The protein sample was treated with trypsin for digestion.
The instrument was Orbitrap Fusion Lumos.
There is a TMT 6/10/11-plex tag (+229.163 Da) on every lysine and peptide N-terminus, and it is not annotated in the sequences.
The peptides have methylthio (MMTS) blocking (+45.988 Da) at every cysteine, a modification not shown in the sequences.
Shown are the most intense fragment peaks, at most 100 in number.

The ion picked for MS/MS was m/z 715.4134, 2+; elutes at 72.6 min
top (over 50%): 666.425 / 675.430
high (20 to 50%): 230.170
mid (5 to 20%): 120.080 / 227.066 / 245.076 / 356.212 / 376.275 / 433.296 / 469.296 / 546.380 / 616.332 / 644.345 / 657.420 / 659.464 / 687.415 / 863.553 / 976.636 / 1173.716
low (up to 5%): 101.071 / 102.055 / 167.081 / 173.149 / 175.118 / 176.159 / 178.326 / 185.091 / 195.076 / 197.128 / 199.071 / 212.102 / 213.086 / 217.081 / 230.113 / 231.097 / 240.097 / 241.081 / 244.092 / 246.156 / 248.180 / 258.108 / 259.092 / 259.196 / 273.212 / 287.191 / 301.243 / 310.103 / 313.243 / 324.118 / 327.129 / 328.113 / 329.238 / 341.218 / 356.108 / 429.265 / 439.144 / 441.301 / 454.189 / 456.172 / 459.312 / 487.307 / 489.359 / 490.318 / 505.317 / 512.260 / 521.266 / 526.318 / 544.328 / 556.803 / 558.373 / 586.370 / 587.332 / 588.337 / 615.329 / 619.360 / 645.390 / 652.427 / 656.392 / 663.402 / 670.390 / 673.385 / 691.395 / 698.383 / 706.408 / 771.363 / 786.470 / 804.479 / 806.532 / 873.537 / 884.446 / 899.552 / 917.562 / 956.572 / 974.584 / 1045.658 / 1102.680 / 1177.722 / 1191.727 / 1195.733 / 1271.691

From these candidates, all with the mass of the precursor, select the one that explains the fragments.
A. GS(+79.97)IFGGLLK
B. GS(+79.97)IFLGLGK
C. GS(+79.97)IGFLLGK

C. Matching b and y ions: 8 for A, 8 for B and 11 for C.

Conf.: almost certain, 99%
Matched peaks: 120.080: F immonium; 230.170: cleaved tag; 259.196: a1; 287.191: b1; 356.212: b2-H3PO4; 376.275: y1; 433.296: y2; 454.189: b2; 469.296: b3-H3PO4; 526.318: b4-H3PO4; 546.380: y3; 659.464: y4; 666.425: precursor-H3PO4^2+; 673.385: b5-H3PO4; 706.408: precursor-H2O^2+; 771.363: b5; 786.470: b6-H3PO4; 806.532: y5; 863.553: y6; 884.446: b6; 899.552: b7-H3PO4; 956.572: b8-H3PO4; 976.636: y7; 1045.658: y8-H3PO4